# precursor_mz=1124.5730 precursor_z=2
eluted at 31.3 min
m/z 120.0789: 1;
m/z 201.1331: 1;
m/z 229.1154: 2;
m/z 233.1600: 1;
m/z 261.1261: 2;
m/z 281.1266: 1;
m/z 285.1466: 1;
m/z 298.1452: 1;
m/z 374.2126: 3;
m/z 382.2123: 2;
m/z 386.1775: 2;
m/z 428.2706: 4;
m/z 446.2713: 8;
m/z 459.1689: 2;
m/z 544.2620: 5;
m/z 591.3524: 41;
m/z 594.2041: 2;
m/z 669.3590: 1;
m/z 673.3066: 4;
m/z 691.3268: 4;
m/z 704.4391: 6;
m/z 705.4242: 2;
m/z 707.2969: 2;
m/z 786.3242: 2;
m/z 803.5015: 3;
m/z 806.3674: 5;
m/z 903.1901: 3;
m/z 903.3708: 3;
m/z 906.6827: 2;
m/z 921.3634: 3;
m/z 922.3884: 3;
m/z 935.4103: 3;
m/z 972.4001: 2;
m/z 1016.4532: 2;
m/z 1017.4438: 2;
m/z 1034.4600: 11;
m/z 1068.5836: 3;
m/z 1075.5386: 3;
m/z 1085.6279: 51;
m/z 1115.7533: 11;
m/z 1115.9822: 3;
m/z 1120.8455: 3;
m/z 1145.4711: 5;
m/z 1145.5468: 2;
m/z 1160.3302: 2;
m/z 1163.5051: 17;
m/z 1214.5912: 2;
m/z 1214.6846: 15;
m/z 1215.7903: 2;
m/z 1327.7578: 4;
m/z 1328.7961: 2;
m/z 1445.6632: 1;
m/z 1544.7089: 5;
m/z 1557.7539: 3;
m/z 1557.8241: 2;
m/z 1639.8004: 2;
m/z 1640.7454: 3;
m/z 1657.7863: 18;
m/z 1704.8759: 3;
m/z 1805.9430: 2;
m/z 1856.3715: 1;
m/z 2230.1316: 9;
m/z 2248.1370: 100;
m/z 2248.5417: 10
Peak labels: 591.3524 = y5 | 704.4391 = y6 +I | 803.5015 = y7 +V | 1085.6279 = y10 +PGQ | 1214.6846 = y11 +E | 1327.7578 = y12 +I | 1557.8241 = y14 +DD | 1704.8759 = y15 +F | 1805.9430 = y16 +T | 229.1154 = b2 +DI | 544.2620 = b5 +VDT | 691.3268 = b6 +F | 806.3674 = b7 +D | 1034.4600 = b9 +DI | 1163.5051 = b10 +E | 1445.6632 = b13 +PGQ | 1544.7089 = b14 +V | 1657.7863 = b15 +I | 673.3066 = b6-H2O | 903.3708 = b8-H2O | 1016.4532 = b9-H2O | 1639.8004 = b15-H2O | 1640.7454 = b15-NH3 | 2248.1370 = precursor | 120.0789 = imm. F
Best candidate: DIVDTFDDIEPGQVIPYLAK
Match confidence: 99%
Runners-up: none
Modifications: none
Elemental formula: C103H158N22O34
Matched intensity: 72%
Cleavages seen: 11 of 19
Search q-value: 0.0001
Measured neutral mass: 2247.131 Da

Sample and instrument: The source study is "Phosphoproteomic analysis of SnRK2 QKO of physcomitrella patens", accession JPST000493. Experimental condition: organism: Physcomitrella patens. The sample was digested using trypsin. What were the spectra measured on? TripleTOF 5600.